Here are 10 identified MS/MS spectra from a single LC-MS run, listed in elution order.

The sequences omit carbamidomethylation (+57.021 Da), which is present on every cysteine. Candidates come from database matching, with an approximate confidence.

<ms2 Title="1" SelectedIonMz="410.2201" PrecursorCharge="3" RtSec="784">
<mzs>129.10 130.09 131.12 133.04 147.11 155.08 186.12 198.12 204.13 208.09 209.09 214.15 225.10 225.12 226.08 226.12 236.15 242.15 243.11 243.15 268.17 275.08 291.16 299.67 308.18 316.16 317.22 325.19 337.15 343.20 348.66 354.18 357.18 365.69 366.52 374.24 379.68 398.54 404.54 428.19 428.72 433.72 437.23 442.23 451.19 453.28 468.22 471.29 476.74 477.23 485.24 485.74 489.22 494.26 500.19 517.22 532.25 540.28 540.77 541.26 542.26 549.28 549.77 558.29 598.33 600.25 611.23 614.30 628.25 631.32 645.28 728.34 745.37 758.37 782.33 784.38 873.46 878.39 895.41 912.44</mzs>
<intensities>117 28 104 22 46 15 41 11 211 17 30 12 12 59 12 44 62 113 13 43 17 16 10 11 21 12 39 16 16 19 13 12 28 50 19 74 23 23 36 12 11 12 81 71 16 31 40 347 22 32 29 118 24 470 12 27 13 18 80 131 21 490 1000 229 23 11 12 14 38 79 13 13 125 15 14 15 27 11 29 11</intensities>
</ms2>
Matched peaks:
147.11 y1 +K
204.13 y2 +G
317.22 y3 +I
374.24 y4 +G
471.29 y5 +P
236.15 y5^2
631.32 y6 +C
316.16 y6^2
745.37 y7 +N
873.46 y8 +K
437.23 y8^2
494.26 y9^2 +N
558.29 y10^2 +Q
242.15 b2 +IQ
598.33 b5 +NKN
299.67 b5^2
758.37 b6 +C
379.68 b6^2
912.44 b8 +PG
129.10 y1-18
130.09 y1-17
186.12 y2-18
614.30 y6-17
728.34 y7-17
428.72 y8-17^2
485.74 y9-17^2
549.77 y10-17^2
225.12 b2-17
291.16 b5-17^2
895.41 b8-17
214.15 a2
404.54 precursor-17^3
155.08 internal PG
243.11 internal QN
243.15 internal NK
268.17 internal PGI
275.08 internal NC
325.19 internal PGIG
428.19 internal CPGI
517.22 internal NKNC
133.04 imm(C(cam))
Peptide call: IQNKNCPGIGK (confident, 99%)
Formula: C51H89N17O16S
Theoretical neutral mass: 1227.6394 Da
Matched intensity: 70%
Order not fixed by the main ion series: none

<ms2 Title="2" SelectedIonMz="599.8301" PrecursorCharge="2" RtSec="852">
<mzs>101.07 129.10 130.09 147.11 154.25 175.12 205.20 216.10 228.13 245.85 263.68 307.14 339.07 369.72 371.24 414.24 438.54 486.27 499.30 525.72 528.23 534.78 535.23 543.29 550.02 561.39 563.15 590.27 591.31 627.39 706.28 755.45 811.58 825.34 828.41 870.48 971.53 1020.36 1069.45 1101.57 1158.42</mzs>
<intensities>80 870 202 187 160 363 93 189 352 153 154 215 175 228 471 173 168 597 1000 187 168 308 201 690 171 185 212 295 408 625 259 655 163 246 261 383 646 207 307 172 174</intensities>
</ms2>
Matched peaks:
175.12 y1 +R
371.24 y3 +PV
499.30 y5 +GA
627.39 y6 +K
755.45 y7 +Q
870.48 y8 +D
971.53 y9 +T
486.27 y9^2
543.29 y10^2 +N
228.13 b2 +IN
828.41 b8
369.72 y7-17^2
591.31 precursor-17^2
216.10 internal NT
101.07 imm(Q)
Peptide call: INTDQKGAPVR (confident, 99%)
Formula: C50H87N17O17
Theoretical neutral mass: 1197.6466 Da
Matched intensity: 54%
Order not fixed by the main ion series: G7-A8, P9-V10

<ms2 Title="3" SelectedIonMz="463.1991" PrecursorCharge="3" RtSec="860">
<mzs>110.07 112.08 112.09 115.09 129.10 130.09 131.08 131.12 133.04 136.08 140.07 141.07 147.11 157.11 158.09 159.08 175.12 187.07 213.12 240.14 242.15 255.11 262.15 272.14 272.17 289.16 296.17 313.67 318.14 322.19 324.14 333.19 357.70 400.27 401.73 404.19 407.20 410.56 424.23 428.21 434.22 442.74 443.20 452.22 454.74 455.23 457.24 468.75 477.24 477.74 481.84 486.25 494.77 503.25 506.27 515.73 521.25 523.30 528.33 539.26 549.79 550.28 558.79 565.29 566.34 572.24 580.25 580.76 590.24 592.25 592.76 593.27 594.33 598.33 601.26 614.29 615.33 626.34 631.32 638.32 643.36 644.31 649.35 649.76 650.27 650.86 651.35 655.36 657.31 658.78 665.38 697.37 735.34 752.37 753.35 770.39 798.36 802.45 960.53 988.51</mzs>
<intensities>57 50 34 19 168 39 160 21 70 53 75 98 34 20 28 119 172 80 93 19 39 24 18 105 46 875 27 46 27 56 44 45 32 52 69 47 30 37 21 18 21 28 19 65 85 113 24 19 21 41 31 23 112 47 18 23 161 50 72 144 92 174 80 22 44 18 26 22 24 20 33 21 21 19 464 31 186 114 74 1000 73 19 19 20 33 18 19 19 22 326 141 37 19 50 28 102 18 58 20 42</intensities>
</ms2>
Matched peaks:
175.12 y1 +R
289.16 y2 +N
452.22 y3 +Y
539.26 y4 +S
638.32 y5 +V
798.36 y6 +C
521.25 y8^2 +SR
601.26 y9^2 +C
658.78 y10^2 +D
187.07 b2 +AD
157.11 y1-18
158.09 y1-17
272.14 y2-17
592.76 y9-17^2
650.27 y10-17^2
159.08 a2
112.09 imm(R-17)
133.04 imm(C(cam))
136.08 imm(Y)
Peptide call: ADCSRCVSYNR (confident, 99%)
Formula: C53H86N20O20S2
Theoretical neutral mass: 1386.5769 Da
Matched intensity: 49%
Order not fixed by the main ion series: S4-R5

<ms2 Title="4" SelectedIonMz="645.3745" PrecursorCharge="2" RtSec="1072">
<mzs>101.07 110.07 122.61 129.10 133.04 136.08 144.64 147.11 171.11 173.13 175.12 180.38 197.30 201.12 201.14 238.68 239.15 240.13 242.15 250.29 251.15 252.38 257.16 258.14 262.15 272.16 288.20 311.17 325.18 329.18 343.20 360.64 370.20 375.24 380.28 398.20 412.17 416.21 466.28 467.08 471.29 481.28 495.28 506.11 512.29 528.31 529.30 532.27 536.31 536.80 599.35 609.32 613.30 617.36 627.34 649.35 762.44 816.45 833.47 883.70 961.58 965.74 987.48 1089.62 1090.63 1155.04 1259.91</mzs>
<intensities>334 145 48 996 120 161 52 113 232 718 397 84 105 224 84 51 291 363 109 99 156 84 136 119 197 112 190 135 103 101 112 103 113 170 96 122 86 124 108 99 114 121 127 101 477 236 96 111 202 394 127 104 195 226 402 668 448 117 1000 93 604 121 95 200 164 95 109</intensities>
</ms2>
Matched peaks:
175.12 y1 +R
262.15 y2 +S
375.24 y3 +L
512.29 y4 +H
649.35 y5 +H
325.18 y5^2
762.44 y6 +L
833.47 y7 +A
961.58 y8 +K
481.28 y8^2
1089.62 y9 +Q
201.12 b2 +SL
329.18 b3 +Q
528.31 b5 +KA
816.45 y7-17
536.31 y9-18^2
536.80 y9-17^2
311.17 b3-18
173.13 a2
242.15 internal LQ
251.15 internal LH
257.16 internal QK
101.07 imm(Q)
110.07 imm(H)
Peptide call: SLQKALHHLSR (confident, 99%)
Formula: C56H96N20O15
Theoretical neutral mass: 1288.7364 Da
Matched intensity: 53%
Order not fixed by the main ion series: S1-L2

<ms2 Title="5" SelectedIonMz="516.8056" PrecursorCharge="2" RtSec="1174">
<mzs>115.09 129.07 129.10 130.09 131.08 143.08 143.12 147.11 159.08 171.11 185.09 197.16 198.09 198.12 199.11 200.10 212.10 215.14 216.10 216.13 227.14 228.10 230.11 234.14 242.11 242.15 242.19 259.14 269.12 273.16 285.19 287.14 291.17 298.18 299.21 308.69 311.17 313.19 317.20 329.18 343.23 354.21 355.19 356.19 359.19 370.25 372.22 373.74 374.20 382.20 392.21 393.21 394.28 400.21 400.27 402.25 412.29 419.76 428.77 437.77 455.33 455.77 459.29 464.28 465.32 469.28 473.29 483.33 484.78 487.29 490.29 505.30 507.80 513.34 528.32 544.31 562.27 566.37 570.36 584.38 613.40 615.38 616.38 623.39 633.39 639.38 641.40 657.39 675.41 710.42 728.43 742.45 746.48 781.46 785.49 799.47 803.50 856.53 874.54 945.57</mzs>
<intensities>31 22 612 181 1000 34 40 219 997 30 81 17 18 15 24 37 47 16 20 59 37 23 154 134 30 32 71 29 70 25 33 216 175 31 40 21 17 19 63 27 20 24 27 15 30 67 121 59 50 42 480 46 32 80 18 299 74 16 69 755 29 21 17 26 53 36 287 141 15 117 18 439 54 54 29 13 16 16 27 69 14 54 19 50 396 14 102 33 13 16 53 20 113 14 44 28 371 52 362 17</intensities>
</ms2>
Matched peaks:
147.11 y1 +K
234.14 y2 +S
291.17 y3 +G
392.21 y4 +T
505.30 y5 +I
633.39 y6 +K
317.20 y6^2
746.48 y7 +L
373.74 y7^2
803.50 y8 +G
402.25 y8^2
874.54 y9 +A
437.77 y9^2
945.57 y10 +A
473.29 y10^2
159.08 b2 +SA
230.11 b3 +A
287.14 b4 +G
528.32 b6 +LK
641.40 b7 +I
742.45 b8 +T
799.47 b9 +G
129.10 y1-18
130.09 y1-17
216.13 y2-18
273.16 y3-18
374.20 y4-18
487.29 y5-18
615.38 y6-18
308.69 y6-17^2
785.49 y8-18
856.53 y9-18
428.77 y9-18^2
464.28 y10-18^2
212.10 b3-18
269.12 b4-18
382.20 b5-18
623.39 b7-18
781.46 b9-18
131.08 a2
259.14 a4
613.40 a7
507.80 precursor-18^2
115.09 internal AA-28
129.07 internal AG
143.08 internal AA
143.12 internal GL-28
171.11 internal GL
200.10 internal AAG
215.14 internal IT
242.15 internal AGL
242.19 internal LK
299.21 internal GLK
313.19 internal AAGL
343.23 internal KIT
359.19 internal ITGS
370.25 internal AGLK
412.29 internal GLKI
Peptide call: SAAGLKITGSK (confident, 99%)
Formula: C44H81N13O15
Theoretical neutral mass: 1031.5975 Da
Matched intensity: 86%
Order not fixed by the main ion series: none

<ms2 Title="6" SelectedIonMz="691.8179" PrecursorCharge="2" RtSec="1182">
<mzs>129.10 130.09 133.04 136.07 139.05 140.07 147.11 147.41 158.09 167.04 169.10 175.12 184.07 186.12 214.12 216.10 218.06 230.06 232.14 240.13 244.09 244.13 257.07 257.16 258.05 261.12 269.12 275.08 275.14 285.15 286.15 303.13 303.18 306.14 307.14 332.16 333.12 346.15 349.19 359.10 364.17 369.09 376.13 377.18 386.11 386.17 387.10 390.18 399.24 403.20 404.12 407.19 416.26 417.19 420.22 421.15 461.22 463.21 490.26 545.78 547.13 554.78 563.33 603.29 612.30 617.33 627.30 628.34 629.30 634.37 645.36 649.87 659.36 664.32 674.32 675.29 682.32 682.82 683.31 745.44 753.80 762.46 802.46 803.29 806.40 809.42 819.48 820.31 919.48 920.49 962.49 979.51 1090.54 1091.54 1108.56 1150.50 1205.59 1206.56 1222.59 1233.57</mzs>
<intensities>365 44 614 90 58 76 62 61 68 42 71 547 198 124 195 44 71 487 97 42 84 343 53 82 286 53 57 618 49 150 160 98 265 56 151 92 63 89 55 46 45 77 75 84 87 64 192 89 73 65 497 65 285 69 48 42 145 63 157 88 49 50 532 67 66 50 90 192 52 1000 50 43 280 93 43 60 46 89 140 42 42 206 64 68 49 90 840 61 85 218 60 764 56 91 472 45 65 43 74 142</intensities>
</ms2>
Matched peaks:
175.12 y1 +R
303.18 y2 +Q
416.26 y3 +I
563.33 y4 +F
634.37 y5 +A
762.46 y6 +K
819.48 y7 +G
979.51 y8 +C
490.26 y8^2
1108.56 y9 +E
554.78 y9^2
1222.59 y10 +N
275.08 b2 +CN
404.12 b3 +E
820.31 b7
158.09 y1-17
286.15 y2-17
399.24 y3-17
745.44 y6-17
802.46 y7-17
962.49 y8-17
1090.54 y9-18
545.78 y9-18^2
603.29 y10-17^2
257.07 b2-18
258.05 b2-17
386.11 b3-18
387.10 b3-17
547.13 b4-17
133.04 a1
376.13 a3
683.31 precursor-17^2
186.12 internal GK
216.10 internal NE-28
218.06 internal CG
244.09 internal NE
257.16 internal GKA
346.15 internal CGK
417.19 internal CGKA
Peptide call: CNECGKAFIQR (confident, 99%)
Formula: C56H91N19O18S2
Theoretical neutral mass: 1381.6231 Da
Matched intensity: 60%
Order not fixed by the main ion series: none

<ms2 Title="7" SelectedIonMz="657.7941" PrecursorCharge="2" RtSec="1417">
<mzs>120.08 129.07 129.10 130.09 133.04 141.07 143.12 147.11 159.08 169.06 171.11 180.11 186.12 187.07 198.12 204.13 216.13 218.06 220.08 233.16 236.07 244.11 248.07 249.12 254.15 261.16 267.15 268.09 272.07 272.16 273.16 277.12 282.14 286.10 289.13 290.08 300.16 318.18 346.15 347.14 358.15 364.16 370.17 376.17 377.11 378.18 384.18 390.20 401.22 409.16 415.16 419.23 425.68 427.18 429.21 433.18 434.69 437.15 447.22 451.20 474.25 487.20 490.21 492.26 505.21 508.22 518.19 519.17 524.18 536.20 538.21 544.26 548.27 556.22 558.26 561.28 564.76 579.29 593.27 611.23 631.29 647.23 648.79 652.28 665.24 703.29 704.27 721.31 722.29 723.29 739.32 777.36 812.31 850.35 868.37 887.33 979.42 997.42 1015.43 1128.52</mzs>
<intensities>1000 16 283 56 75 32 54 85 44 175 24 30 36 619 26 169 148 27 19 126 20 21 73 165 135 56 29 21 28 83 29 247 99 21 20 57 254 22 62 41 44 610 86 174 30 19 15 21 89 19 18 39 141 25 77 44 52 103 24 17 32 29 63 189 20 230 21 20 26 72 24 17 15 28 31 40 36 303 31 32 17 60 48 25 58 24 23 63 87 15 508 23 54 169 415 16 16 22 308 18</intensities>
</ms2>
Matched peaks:
147.11 y1 +K
204.13 y2 +G
364.16 y3 +C
492.26 y4 +K
579.29 y5 +S
739.32 y6 +C
370.17 y6^2
868.37 y7 +E
434.69 y7^2
1015.43 y8 +F
508.22 y8^2
1128.52 y9 +L
564.76 y9^2
593.27 y10^2 +G
187.07 b2 +EG
300.16 b3 +L
447.22 b4 +F
129.10 y1-18
130.09 y1-17
186.12 y2-18
346.15 y3-18
347.14 y3-17
474.25 y4-18
561.28 y5-18
721.31 y6-18
722.29 y6-17
850.35 y7-18
425.68 y7-18^2
997.42 y8-18
169.06 b2-18
282.14 b3-18
429.21 b4-18
558.26 b5-18
159.08 a2
272.16 a3
419.23 a4
648.79 precursor-18^2
143.12 internal GL-28
171.11 internal GL
198.12 internal SK-18
216.13 internal SK
218.06 internal CG
220.08 internal CS-28
233.16 internal LF-28
248.07 internal CS
249.12 internal FE-28
261.16 internal LF
272.07 internal EC-18
277.12 internal FE
289.13 internal KC
290.08 internal EC
318.18 internal GLF
358.15 internal CSK-18
376.17 internal CSK
377.11 internal ECS
390.20 internal LFE
437.15 internal FEC
505.21 internal ECSK
524.18 internal FECS
536.20 internal CSKC
120.08 imm(F)
133.04 imm(C(cam))
Peptide call: EGLFECSKCGK (confident, 99%)
Formula: C54H87N15O19S2
Theoretical neutral mass: 1313.5744 Da
Matched intensity: 87%
Order not fixed by the main ion series: none

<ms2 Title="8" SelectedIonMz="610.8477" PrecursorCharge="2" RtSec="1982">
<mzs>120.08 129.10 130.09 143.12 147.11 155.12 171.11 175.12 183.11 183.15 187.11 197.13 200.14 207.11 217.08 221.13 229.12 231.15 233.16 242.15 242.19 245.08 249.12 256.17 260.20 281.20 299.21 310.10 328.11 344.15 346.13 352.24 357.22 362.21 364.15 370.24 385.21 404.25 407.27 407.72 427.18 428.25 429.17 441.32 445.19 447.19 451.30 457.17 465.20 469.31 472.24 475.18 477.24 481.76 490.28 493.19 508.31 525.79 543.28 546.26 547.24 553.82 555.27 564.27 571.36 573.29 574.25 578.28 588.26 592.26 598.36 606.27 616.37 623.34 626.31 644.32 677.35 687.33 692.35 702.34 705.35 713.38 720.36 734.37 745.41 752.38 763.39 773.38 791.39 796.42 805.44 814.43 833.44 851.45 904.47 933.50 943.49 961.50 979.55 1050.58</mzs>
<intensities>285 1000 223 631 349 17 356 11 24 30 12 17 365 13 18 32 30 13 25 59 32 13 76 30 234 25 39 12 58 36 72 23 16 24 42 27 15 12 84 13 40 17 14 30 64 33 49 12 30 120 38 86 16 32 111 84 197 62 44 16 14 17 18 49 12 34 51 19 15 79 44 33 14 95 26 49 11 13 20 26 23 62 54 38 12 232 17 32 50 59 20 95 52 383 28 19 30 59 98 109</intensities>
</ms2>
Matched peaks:
147.11 y1 +K
260.20 y2 +I
407.27 y3 +F
508.31 y4 +T
623.34 y5 +D
752.38 y6 +E
851.45 y7 +V
979.55 y8 +K
490.28 y8^2
1050.58 y9 +A
525.79 y9^2
171.11 b2 +GI
242.15 b3 +A
370.24 b4 +K
469.31 b5 +V
598.36 b6 +E
713.38 b7 +D
814.43 b8 +T
407.72 b8^2
961.50 b9 +F
129.10 y1-18
130.09 y1-17
242.19 y2-18
734.37 y6-18
833.44 y7-18
481.76 y8-17^2
352.24 b4-18
451.30 b5-18
796.42 b8-18
943.49 b9-18
143.12 a2
441.32 a5
933.50 a9
200.14 internal AK
217.08 internal DT
221.13 internal TF-28
229.12 internal VE
245.08 internal ED
249.12 internal TF
299.21 internal AKV
344.15 internal VED
362.21 internal TFI
364.15 internal DTF
428.25 internal AKVE
445.19 internal VEDT
472.24 internal KVED
477.24 internal DTFI
493.19 internal EDTF
120.08 imm(F)
Peptide call: GIAKVEDTFIK (confident, 99%)
Formula: C56H93N13O17
Theoretical neutral mass: 1219.6812 Da
Matched intensity: 81%
Order not fixed by the main ion series: G1-I2

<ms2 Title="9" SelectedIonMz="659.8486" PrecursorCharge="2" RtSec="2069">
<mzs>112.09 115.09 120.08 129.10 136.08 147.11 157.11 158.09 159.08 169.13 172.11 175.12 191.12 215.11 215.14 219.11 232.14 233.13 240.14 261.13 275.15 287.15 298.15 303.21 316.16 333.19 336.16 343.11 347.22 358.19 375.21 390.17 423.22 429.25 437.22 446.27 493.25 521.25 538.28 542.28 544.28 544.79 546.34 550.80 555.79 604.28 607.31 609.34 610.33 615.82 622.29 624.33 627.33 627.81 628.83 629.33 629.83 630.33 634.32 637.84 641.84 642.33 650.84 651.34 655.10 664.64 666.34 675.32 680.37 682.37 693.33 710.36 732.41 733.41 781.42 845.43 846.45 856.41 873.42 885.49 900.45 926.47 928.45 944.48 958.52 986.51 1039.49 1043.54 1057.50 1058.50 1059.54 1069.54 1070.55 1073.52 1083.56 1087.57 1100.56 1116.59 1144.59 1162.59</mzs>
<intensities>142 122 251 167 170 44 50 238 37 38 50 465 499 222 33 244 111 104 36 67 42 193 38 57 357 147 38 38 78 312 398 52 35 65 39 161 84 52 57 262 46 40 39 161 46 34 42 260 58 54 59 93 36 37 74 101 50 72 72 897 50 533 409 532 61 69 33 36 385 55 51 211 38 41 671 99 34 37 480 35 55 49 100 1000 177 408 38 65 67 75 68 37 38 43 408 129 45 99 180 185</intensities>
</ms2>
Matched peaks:
175.12 y1 +R
232.14 y2 +G
333.19 y3 +T
446.27 y4 +L
609.34 y5 +Y
680.37 y6 +A
781.42 y7 +T
944.48 y8 +Y
550.80 y9^2 +R
624.33 y10^2 +F
219.11 b2 +AF
375.21 b3 +R
538.28 b4 +Y
710.36 b6 +TA
873.42 b7 +Y
437.22 b7^2
986.51 b8 +L
1087.57 b9 +T
544.28 b9^2
1144.59 b10 +G
157.11 y1-18
158.09 y1-17
215.11 y2-17
316.16 y3-17
429.25 y4-17
926.47 y8-18
1083.56 y9-17
542.28 y9-17^2
615.82 y10-17^2
358.19 b3-17
521.25 b4-17
622.29 b5-17
693.33 b6-17
856.41 b7-17
1069.54 b9-18
191.12 a2
347.22 a3
682.37 a6
845.43 a7
958.52 a8
1116.59 a10
650.84 precursor-18^2
651.34 precursor-17^2
159.08 internal TG
215.14 internal LT
336.16 internal YTA
112.09 imm(R-17)
120.08 imm(F)
136.08 imm(Y)
1070.55 b9-18 isotope
Peptide call: AFRYTAYLTGR (confident, 99%)
Formula: C61H91N17O16
Theoretical neutral mass: 1317.6830 Da
Matched intensity: 70%
Order not fixed by the main ion series: none

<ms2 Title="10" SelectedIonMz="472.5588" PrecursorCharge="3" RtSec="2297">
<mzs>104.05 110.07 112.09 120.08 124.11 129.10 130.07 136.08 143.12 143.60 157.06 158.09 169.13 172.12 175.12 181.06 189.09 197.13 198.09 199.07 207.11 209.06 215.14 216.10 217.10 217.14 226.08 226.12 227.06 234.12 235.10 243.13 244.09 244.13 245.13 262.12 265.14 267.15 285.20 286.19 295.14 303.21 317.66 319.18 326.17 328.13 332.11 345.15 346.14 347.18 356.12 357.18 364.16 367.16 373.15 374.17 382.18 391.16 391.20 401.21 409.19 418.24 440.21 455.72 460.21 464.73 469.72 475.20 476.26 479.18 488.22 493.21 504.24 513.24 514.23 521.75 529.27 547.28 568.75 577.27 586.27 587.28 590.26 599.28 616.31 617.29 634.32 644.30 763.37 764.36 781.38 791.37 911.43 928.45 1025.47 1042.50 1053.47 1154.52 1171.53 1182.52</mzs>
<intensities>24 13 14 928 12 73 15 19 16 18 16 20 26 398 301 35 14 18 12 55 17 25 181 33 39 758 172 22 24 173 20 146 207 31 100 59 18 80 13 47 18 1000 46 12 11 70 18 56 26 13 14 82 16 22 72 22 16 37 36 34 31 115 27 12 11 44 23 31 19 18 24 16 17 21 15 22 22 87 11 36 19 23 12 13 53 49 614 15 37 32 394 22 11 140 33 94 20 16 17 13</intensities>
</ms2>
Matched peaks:
175.12 y1 +R
303.21 y2 +K
418.24 y3 +D
547.28 y4 +E
634.32 y5 +S
317.66 y5^2
781.38 y6 +F
391.20 y6^2
928.45 y7 +F
464.73 y7^2
1042.50 y8 +N
521.75 y8^2
1171.53 y9 +E
586.27 y9^2
245.13 b2 +ML
374.17 b3 +E
488.22 b4 +N
158.09 y1-17
285.20 y2-18
286.19 y2-17
143.60 y2-17^2
401.21 y3-17
529.27 y4-18
265.14 y4-18^2
616.31 y5-18
617.29 y5-17
763.37 y6-18
764.36 y6-17
911.43 y7-17
455.72 y7-18^2
1025.47 y8-17
513.24 y8-17^2
1154.52 y9-17
577.27 y9-18^2
217.14 a2
215.14 internal LE-28
216.10 internal EN-28
226.08 internal EN-18
234.12 internal NF-28
243.13 internal LE
244.09 internal EN
244.13 internal DK
262.12 internal NF
267.15 internal FF-28
295.14 internal FF
332.11 internal SED
357.18 internal LEN
373.15 internal ENF-18
391.16 internal ENF
409.19 internal NFF
479.18 internal FSED
504.24 internal LENF
104.05 imm(M)
112.09 imm(R-17)
120.08 imm(F)
Peptide call: MLENFFSEDKR (confident, 99%)
Formula: C62H94N16O20S
Theoretical neutral mass: 1414.6551 Da
Matched intensity: 83%
Order not fixed by the main ion series: M1-L2

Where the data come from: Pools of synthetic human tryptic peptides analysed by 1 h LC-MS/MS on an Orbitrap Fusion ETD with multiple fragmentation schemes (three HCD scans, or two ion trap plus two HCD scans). Sample conditions: run type: standard. Dissociation method: HCD. Sample: chemically synthesised peptides.